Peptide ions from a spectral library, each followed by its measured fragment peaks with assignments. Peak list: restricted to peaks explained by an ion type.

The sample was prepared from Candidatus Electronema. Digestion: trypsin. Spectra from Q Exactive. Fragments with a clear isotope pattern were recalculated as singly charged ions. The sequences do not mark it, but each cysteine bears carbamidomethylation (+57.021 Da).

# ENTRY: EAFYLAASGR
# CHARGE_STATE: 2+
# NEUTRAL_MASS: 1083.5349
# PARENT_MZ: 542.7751
84.0444 / 9 = imm E-H2O
86.0966 / 100 = imm L/I
102.0550 / 10 = a1
120.0804 / 75 = imm F
136.0750 / 70 = imm Y
157.1326 / 7 = LA-CO internal
158.0913 / 9 = y1-NH3
173.0910 / 19 = a2
175.1180 / 22 = y1
183.0751 / 12 = b2-H2O
185.1274 / 6 = LA internal
201.0860 / 20 = b2
302.1458 / 5 = y3-NH3
319.1699 / 7 = y3
390.2060 / 19 = y4
461.2440 / 44 = y5
574.3273 / 39 = y6
737.3851 / 22 = y7
884.4515 / 4 = y8
//
Match probability: 0.99